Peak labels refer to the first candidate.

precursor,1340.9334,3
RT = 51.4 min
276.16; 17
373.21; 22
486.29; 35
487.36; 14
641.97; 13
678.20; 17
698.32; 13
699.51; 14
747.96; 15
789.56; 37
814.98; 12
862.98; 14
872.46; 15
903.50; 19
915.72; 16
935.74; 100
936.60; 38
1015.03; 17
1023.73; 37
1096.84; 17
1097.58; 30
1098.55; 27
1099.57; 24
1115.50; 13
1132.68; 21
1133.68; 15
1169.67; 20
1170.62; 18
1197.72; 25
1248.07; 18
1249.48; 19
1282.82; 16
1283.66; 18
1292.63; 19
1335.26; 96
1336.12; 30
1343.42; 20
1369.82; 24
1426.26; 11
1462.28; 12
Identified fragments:
| m/z | ion |
|---|---|
| 276.16 | y2 |
| 486.29 | y4 |
| 1169.67 | y10 |
| 1282.82 | y11 |
| 641.97 | y11++ |
| 699.51 | y12++ |
| 373.21 | b3 |
| 698.32 | b6 |
| 872.46 | b8 |
| 1115.50 | b10 |
| 747.96 | b13++ |
| 915.72 | b16++ |
| 1023.73 | b18++ |
| 1096.84 | b19++ |
| 1132.68 | b20++ |
| 1369.82 | b24++ |
| 1426.26 | b25++ |
| 789.56 | b14-H2O++ |
| 487.36 | y4 13C |
| 1170.62 | y10 13C |
Rank 1: RTDSTHSSNESEYTFSSEFAETEDIAPRTEEPIEK selected as M+1
Est. probability: 0.55
Also possible: RTDSTHSSN[+0.9840]ESEYTFSSEFAETEDIAPRTEEPIEK 0.10
Neutral mass: 4019.778 Da (M+1 peak)

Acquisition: The sample was obtained from Mus musculus. Conditions of this sample: strain: TX1072 female embryonic stem cell line or derived clone; material: embryonic stem cell nuclear extract; extract: anti-FLAG immunoprecipitation, on-bead digest. Digest: trypsin. These are HCD spectra acquired on Orbitrap Fusion. Low-resolution MS/MS; allow 0.5 m/z on fragment masses.